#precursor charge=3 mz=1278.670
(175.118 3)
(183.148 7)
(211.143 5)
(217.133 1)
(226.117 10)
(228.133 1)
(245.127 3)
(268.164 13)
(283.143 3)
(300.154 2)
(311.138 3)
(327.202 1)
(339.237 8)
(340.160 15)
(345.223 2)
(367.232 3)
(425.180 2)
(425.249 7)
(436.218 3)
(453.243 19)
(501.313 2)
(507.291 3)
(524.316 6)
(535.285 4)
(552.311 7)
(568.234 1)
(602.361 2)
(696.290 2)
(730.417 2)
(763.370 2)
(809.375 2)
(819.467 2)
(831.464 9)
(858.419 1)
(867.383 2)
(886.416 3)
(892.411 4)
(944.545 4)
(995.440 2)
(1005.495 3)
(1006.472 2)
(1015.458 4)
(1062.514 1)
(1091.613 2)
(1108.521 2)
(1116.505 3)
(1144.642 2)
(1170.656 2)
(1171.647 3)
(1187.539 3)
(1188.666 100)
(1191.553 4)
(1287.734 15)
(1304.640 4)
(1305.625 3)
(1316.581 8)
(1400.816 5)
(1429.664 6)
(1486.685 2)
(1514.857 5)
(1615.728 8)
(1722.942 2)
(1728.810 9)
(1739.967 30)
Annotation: 175.12 is y1 | 183.15 is internal-LP-28 | 211.14 is internal-LP | 217.13 is internal-PF-28 | 226.12 is internal-PQ | 228.13 is internal-NL | 245.13 is internal-PF | 268.16 is internal-PLG | 283.14 is a2 | 300.15 is internal-EIG | 311.14 is b2 | 327.20 is internal-NLV | 340.16 is internal-PQN | 345.22 is y3 | 367.23 is internal-PLGV | 425.18 is b3 | 453.24 is internal-PQNL | 501.31 is y5 | 552.31 is internal-PQNLV | 602.36 is y6 | 730.42 is y7 | 831.46 is y8 | 858.42 is a8 | 886.42 is b8 | 944.55 is y9 | 1015.46 is b9 | 1091.61 is y10 | 1116.51 is b10 | 1170.66 is y11-18 | 1171.65 is y11-17 | 1187.54 is b11 | 1188.67 is y11 | 1287.73 is y12 | 1316.58 is b12 | 1400.82 is y13 | 1429.66 is b13 | 1486.69 is b14 | 1514.86 is y14 | 1615.73 is b15 | 1722.94 is y16-17 | 1728.81 is b16 | 1739.97 is y16
ID: YFNPVGAHETAEIGELPLGVPQNLVPFITQTGVGLR 0.99
Elemental formula: C176H273N45O51
Monoisotopic mass: 3833.0152 Da
Bond coverage: 24 of 35
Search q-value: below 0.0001
Species: Flavobacterium johnsoniae

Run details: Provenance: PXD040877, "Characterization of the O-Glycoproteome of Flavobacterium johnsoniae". Organism of origin: Flavobacterium johnsoniae UW101. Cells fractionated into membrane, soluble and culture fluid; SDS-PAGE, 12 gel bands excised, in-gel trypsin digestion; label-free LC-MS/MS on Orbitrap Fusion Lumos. The sample: strain: UW101; material: soluble fraction; extract: SDS-PAGE gel bands, trypsin digest. The peptides result from digestion with trypsin. These spectra were measured on Orbitrap Fusion Lumos.